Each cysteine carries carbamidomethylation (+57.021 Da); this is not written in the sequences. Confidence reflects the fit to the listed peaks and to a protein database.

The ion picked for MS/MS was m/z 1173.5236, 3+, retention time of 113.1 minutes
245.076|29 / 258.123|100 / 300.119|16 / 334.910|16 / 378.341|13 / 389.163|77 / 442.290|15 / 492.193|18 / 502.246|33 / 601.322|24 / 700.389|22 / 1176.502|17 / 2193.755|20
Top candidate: AWMIVVEPSDASEIEKLM[+15.9949]TAEQYEEMTQED [very low, 30%]; or AWMIVVEPSDASEIEKLMTAEQYEEM[+15.9949]TQED [very low, 30%]
Observed mass: 3517.549 Da
Identified fragments (best match):
- b2, 258.12
- b3, 389.16
- b4, 502.25
- y2-H2O, 245.08
- b5, 601.32
- b6, 700.39
- y4, 492.19
- internal PSD, 300.12

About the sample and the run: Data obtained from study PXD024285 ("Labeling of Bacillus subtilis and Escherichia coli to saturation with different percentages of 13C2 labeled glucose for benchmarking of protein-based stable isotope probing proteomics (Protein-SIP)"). The study's record names Escherichia coli and Bacillus subtilis subsp. subtilis 6051-HGW. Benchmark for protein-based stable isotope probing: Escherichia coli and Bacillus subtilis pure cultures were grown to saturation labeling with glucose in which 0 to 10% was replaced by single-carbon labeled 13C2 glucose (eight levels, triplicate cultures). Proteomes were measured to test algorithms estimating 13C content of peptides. Experimental condition: strain: ATCC 6051; material: cells; medium: Bacillus minimal medium with glucose; treatment: glucose-2-13C labeling; dose: 0% 13C2 glucose (natural abundance). Proteins were proteolysed with trypsin. The mass spectrometer used was Q Exactive Plus, with HCD as the fragmentation method.